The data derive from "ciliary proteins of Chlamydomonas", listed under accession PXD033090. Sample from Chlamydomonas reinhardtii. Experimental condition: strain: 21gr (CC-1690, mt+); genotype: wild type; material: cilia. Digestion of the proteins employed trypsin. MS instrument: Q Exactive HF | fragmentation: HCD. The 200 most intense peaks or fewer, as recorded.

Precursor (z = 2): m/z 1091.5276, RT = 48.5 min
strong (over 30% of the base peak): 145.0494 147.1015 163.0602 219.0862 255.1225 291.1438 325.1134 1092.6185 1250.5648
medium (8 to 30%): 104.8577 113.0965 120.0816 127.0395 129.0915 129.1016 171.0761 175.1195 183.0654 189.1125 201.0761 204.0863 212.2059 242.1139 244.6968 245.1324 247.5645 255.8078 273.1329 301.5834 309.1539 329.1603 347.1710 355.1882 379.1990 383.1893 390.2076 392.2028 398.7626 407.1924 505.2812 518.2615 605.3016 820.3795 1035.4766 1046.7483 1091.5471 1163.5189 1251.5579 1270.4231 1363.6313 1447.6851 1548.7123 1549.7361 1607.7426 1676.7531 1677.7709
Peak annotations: 175.1195 is y1 +R, 390.2076 is y3 +SQ, 518.2615 is y4 +Q, 605.3016 is y5 +S, 820.3795 is y7 +SQ, 1035.4766 is y9 +SQ, 1163.5189 is y10 +Q, 1250.5648 is y11 +S, 1363.6313 is y12 +L, 1548.7123 is y14 +GQ, 1676.7531 is y16 +GA, 407.1924 is b4, 242.1139 is b3-H2O, 120.0816 is immonium F, 1251.5579 is y11 13C
Candidate peptides:
#1 ATSFVGAGQLSQSQSQSQSQR (confidence 99%)
PTMs: none; Molecular formula: C88H144N30O35; Monoisotopic mass: 2181.0410 Da; Error: -0.2 ppm; Intensity explained: 23%; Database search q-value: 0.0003; Protein: Uncharacterized protein (CHLRE_06g308650v5, A0A2K3DRI4); Location: 394-414; Species: Chlamydomonas reinhardtii; Neutral mass: 2181.041 Da; Stretches of unproven order: A1-F4, G6-A7, G8-Q9, S13-Q14, S15-Q16, S19-Q20